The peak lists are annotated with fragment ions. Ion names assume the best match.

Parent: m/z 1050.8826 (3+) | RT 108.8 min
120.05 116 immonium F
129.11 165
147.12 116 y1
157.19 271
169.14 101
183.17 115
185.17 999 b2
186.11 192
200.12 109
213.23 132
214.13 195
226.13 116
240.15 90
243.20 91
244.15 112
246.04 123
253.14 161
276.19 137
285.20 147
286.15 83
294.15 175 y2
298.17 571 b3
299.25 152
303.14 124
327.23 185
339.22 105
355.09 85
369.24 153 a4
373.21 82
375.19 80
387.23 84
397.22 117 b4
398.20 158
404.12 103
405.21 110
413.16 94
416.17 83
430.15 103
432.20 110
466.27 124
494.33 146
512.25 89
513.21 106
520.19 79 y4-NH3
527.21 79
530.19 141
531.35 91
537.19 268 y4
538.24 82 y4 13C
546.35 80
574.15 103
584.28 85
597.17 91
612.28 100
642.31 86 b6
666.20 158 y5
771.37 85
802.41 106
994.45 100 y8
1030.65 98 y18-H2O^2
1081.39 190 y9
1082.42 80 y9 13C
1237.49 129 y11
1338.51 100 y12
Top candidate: IAIVNMGNLFQQVAQK[Carbamidomethyl]TGVSNTLENEFK [0.35]
Observed mass: 3149.626 Da

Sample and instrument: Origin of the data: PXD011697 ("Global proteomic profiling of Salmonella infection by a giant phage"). Sampled organism(s): Salmonella phage SPN3US. The sample: material: cells; medium: M9CA medium with glucose. The protease here was trypsin. Which instrument? Orbitrap Fusion Lumos. Fragment tolerance: 0.5 m/z.